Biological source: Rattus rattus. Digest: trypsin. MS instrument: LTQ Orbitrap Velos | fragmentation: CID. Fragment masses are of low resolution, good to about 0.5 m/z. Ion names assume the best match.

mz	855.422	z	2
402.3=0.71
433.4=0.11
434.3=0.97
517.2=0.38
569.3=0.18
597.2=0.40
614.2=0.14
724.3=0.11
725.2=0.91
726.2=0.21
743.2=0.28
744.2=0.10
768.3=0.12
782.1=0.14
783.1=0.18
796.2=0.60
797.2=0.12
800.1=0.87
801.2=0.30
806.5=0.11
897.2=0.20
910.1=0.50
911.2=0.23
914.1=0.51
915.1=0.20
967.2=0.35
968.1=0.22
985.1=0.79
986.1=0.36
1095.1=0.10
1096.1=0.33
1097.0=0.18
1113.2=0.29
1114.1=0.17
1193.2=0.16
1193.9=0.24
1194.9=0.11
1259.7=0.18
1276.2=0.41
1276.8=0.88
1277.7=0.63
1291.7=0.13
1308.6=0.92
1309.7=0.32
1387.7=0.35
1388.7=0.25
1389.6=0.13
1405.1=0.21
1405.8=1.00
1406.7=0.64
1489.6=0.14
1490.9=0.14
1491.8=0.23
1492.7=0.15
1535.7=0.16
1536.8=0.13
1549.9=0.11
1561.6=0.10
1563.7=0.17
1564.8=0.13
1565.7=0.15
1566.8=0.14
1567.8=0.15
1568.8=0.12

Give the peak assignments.
- y3, 402.3
- b1, 434.3
- y4, 517.2
- b2, 597.2
- b3, 725.2
- b3 13C, 726.2
- y6, 743.2
- y6 13C, 744.2
- a4, 768.3
- y7-H2O, 782.1
- y7-NH3, 783.1
- b4, 796.2
- b4 13C, 797.2
- y7, 800.1
- y7 13C, 801.2
- y8-NH3, 897.2
- b5, 910.1
- b5 13C, 911.2
- y8, 914.1
- y8 13C, 915.1
- b6, 967.2
- b6 13C, 968.1
- y9, 985.1
- y9 13C, 986.1
- y10, 1113.2
- y10 13C, 1114.1
- y11, 1276.2
- b9, 1308.6
- b9 13C, 1309.7
- b11, 1535.7
- b11 13C, 1536.8

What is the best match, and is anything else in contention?
[+304.2054]-EYQANGPEDLNR [99%]

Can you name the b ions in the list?
b1, b2, b3, b4, b5, b6, b9 and b11.

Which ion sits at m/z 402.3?
The peak at m/z 402.3 comes from y3, that is, the last 3 residues (LNR), charge 1+.